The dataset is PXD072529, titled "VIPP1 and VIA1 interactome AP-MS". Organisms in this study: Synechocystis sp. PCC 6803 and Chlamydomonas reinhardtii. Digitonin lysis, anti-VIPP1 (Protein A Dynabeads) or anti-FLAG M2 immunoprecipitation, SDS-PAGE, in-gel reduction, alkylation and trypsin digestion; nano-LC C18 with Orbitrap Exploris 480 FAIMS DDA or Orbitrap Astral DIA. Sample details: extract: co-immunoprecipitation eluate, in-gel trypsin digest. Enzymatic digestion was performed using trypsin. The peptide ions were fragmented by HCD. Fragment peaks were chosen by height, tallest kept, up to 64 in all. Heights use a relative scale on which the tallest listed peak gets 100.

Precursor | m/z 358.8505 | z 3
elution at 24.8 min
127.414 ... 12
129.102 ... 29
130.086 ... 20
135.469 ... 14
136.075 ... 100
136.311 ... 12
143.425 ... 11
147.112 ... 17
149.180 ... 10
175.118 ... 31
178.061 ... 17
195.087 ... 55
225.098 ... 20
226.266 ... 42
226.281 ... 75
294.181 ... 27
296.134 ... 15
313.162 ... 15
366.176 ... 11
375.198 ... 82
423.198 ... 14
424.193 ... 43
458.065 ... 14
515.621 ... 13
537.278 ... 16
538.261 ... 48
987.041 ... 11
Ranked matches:
1. HSAQLYAER: almost certain
Molecular formula: C46H71N15O15
Precursor mass error: +4.0 ppm
Share of listed intensity explained: 48%
Cleavages seen: 7 of 8
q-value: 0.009
Residues whose order the peaks leave open: A7-E8
What each peak is:
Imm-Y	136.08
y1+	175.12
b2+	225.10
b3+	296.13
y8+++	313.16
y3+	375.20
b4+	424.19
b5+	537.28
y4+	538.26